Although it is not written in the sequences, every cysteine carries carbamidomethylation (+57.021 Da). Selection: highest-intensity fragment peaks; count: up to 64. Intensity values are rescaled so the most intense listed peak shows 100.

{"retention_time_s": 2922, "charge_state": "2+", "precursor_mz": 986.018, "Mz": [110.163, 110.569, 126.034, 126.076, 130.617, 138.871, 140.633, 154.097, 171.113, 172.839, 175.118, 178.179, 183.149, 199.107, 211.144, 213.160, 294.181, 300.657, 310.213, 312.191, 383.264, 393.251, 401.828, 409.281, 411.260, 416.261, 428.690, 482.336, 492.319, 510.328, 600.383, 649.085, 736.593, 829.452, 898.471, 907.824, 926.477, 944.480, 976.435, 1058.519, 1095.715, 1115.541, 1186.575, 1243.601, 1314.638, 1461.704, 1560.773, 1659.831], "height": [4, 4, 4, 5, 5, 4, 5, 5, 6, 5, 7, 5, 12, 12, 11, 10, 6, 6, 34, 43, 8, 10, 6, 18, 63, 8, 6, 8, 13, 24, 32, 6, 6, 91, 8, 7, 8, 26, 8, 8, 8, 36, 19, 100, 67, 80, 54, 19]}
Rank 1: TPIVVFAGAGNN[Deamidated]GGDALAVAR (secure, 99%)
PTMs: deamidation on N12
Monoisotopic mass: 1970.0221 Da
Fragment ions: y1 +R (175.118), y4 +AVA (416.261), y6 +AL (600.383), y9 +GGD (829.452), y10 +N[Deamidated] (944.480), y11 +N (1058.519), y12 +G (1115.541), y13 +A (1186.575), y14 +G (1243.601), y15 +A (1314.638), y16 +F (1461.704), y17 +V (1560.773), y18 +V (1659.831), b2 +TP (199.107), b3 +I (312.191), b4 +V (411.260), b5 +V (510.328), b3-H2O (294.181), b4-H2O (393.251), b5-H2O (492.319), a2 (171.113), a4 (383.264), a5 (482.336), internal-PI-CO (183.149), internal-PI (211.144), internal-IV (213.160), internal-PIV (310.213), internal-PIVV (409.281)

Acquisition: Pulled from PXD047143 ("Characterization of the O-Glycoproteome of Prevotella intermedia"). Sample from Prevotella intermedia ATCC 25611 = DSM 20706. Sample conditions: strain: ATCC 25611. Digested with trypsin. MS/MS acquired on Orbitrap Fusion Lumos.